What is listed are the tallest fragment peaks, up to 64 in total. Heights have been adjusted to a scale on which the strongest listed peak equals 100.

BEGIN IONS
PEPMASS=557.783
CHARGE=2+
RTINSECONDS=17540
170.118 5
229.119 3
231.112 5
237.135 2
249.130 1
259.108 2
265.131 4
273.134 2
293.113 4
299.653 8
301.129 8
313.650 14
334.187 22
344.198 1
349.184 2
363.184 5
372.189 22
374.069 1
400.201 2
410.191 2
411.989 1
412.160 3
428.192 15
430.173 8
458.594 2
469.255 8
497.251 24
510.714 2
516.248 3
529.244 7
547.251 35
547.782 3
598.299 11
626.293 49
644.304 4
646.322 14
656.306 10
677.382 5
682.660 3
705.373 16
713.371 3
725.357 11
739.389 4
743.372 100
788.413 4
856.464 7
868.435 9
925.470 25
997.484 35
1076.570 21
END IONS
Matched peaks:
229.119,y2-H2O
231.112,a2
237.135,internal-VH
259.108,b2
273.134,internal-HY-CO
293.113,internal-YE
301.129,internal-HY
334.187,internal-PVH
344.198,a3
363.184,y6-H2O++
372.189,b3
400.201,internal-VHY
410.191,y3
412.160,internal-HYE-H2O
430.173,internal-HYE
497.251,internal-PVHY
529.244,y4-H2O
547.251,y4
626.293,internal-PVHYE
646.322,y5
677.382,a6
705.373,b6
725.357,y6-H2O
743.372,y6
856.464,y7
868.435,b7
997.484,b8
Top candidate: (-17.03)-QFLPVHYEV (99%)
Formula: C55H75N11O14; Theoretical neutral mass: 1113.5495 Da; Matched intensity: 72%; Bonds covered: 7 of 8; Protein match: Phosphatidic acid phosphatase type 2/haloperoxidase domain-containing protein (LOC112281454, A0A2K1KLR3); Location: 463-471; Protein's organism: Physcomitrium patens

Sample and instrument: Sample organism: Physcomitrium patens. enzyme=trypsin. Measurements were performed with LTQ Orbitrap Velos as the instrument.